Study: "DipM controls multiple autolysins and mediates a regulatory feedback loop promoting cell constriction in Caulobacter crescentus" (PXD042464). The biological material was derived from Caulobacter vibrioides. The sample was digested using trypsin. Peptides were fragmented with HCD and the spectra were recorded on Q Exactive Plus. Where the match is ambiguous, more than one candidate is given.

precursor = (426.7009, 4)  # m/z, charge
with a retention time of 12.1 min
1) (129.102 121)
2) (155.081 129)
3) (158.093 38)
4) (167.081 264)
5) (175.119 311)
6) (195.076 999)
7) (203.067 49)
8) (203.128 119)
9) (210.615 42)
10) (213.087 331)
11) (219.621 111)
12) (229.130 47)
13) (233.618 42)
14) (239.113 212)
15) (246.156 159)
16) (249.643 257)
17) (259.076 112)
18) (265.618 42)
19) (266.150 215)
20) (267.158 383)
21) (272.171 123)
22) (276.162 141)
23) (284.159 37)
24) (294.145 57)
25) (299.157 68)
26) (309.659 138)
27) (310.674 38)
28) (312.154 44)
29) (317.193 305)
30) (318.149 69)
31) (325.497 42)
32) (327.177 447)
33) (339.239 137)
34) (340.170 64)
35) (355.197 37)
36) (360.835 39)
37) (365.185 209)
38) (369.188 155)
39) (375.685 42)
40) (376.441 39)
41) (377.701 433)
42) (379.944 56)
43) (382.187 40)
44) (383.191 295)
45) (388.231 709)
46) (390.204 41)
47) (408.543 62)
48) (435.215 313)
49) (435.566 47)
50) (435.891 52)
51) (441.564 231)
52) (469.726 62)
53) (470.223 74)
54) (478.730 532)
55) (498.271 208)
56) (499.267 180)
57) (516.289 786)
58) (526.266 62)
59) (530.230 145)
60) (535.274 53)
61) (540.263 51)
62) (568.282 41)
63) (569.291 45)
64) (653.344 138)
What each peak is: none
Top candidate: no peptide assigned
Precursor neutral mass: 1702.774 Da